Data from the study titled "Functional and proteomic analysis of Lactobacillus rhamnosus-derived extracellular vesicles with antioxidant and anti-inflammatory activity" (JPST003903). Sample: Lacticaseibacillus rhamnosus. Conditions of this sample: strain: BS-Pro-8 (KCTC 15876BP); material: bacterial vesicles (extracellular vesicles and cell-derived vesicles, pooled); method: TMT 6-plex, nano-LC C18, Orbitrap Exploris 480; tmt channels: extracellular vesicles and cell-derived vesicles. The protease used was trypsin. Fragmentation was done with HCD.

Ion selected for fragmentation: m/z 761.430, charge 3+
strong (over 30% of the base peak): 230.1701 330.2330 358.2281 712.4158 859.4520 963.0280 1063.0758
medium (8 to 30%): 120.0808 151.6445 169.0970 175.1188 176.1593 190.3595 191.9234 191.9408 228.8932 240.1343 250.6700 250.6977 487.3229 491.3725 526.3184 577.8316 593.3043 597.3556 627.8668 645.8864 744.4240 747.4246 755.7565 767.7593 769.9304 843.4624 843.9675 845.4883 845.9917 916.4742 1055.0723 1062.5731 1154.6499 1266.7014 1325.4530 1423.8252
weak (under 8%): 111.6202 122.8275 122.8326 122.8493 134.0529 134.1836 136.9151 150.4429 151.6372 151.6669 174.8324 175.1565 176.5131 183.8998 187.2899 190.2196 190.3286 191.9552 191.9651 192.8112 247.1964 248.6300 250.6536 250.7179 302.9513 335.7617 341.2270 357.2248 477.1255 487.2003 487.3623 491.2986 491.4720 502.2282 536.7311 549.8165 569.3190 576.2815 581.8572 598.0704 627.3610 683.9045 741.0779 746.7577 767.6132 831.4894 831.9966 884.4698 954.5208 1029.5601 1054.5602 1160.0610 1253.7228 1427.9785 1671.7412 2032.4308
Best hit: (tmt)-QPAAFN(deam)GIVGFK(tmt)PTYGR
Est. probability: 0.99
Intensity explained: 58%
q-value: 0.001
Neutral mass: 2281.268 Da
Peak identities: y1 (175.1188); y4^2+ (248.6300); y5 (593.3043); y8 (1154.6499); y8^2+ (577.8316); y9 (1253.7228); y9^2+ (627.3610); y10^2+ (683.9045); y11 (1423.8252); y11^2+ (712.4158); y12^2+ (769.9304); y13^2+ (843.4624); y16^2+ (963.0280); b1 (358.2281); b3 (526.3184); b4 (597.3556); b5 (744.4240); b6 (859.4520); b7 (916.4742); b8 (1029.5601); b12^2+ (845.4883); y5-NH3 (576.2815); y8-NH3^2+ (569.3190); y16-NH3^2+ (954.5208); a1 (330.2330); precursor-NH3^3+ (755.7565); PA internal (169.0970); PAA internal (240.1343); PAAFN(deam) internal (502.2282); imm(F) (120.0808); whole tag (230.1701); y9^2+ iso1 (627.8668); y13^2+ iso1 (843.9675); b12^2+ iso1 (845.9917)